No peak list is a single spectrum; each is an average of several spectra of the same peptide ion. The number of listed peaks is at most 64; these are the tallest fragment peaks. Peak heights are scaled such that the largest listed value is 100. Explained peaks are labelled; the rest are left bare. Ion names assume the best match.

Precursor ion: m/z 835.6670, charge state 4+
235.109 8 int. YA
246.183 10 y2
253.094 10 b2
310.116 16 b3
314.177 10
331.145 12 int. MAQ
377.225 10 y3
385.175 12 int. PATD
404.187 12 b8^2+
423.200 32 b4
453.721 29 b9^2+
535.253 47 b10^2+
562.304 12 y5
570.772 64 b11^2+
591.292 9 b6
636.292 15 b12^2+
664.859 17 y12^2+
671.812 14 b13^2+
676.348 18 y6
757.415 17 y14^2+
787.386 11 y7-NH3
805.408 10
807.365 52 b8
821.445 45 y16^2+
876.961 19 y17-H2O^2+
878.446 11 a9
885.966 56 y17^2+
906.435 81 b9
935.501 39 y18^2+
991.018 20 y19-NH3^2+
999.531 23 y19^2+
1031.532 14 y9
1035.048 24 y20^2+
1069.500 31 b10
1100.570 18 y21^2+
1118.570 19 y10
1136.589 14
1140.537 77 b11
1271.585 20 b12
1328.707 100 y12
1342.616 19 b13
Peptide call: DHGLPATDVYAMAQVEGAGKPLSNLQNGQMVK [99%]
Elemental formula: C143H231N41O47S2; Bonds covered: 21 of 31; Protein match: Cell division protein YtfB (ytfB, P39310); Taxon: Escherichia coli

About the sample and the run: Origin (species): Escherichia coli. Fragmentation by HCD.